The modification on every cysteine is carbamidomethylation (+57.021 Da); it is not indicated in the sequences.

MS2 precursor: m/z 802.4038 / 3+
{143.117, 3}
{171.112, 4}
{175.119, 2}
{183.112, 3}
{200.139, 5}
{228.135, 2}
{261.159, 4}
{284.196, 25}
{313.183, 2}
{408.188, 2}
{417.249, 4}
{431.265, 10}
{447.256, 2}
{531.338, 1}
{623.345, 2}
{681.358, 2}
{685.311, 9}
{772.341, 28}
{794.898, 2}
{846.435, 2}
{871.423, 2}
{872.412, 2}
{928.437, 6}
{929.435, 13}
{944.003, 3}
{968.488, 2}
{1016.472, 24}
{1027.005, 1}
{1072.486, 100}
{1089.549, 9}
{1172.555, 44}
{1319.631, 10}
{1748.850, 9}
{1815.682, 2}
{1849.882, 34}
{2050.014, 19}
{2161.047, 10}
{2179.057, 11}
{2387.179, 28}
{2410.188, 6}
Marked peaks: 175.119 y1+ +R, 417.249 y3+ +LE, 623.345 y11++, 794.898 y14++ +EVD, 1748.850 y15+ +C, 1849.882 y16+ +T, 2050.014 y18+ +SL, 1089.549 y19++ +Q, 228.135 b2+ +QV, 2161.047 y19-NH3+, 928.437 b8-H2O+, 200.139 a2+
Possible sequences:
* QVQSLTCEVDALK(+28.03)GTNESLER 0.35

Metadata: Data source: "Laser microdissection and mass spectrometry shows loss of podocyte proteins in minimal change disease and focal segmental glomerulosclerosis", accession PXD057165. Organism(s): Homo sapiens. Experimental condition: material: kidney glomeruli (laser-microdissected, FFPE biopsy); clinical group: primary focal segmental glomerulosclerosis. Digestion was done with trypsin. The experiment used Q Exactive as its mass spectrometer.